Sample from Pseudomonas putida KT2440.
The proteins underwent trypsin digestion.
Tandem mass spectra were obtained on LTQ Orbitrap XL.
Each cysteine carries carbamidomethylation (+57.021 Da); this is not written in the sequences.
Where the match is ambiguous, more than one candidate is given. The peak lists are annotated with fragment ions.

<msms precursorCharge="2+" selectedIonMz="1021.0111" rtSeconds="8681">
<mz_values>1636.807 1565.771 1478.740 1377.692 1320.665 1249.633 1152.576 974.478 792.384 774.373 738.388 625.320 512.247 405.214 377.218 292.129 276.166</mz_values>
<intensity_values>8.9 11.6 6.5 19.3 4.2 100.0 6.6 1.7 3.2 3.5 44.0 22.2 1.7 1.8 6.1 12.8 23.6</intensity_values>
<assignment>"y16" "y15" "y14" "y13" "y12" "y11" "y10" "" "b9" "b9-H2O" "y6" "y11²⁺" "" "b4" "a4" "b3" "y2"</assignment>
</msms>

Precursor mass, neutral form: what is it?
Taking the proton mass 1.00728 off the m/z and then multiplying by 2 gives 2040.008 Da.

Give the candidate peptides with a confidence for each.
AYGIASTGAPPMSVPHLDTR
Estimated confidence: near certain, 99%

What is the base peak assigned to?
The m/z 1249.633 peak is y11, meaning the last 11 residues (PPMSVPHLDTR), charge 1+.

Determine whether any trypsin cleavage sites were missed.
No missed cleavages.

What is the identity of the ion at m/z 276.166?
m/z 276.166: y2, the last 2 residues (TR), charge 1+.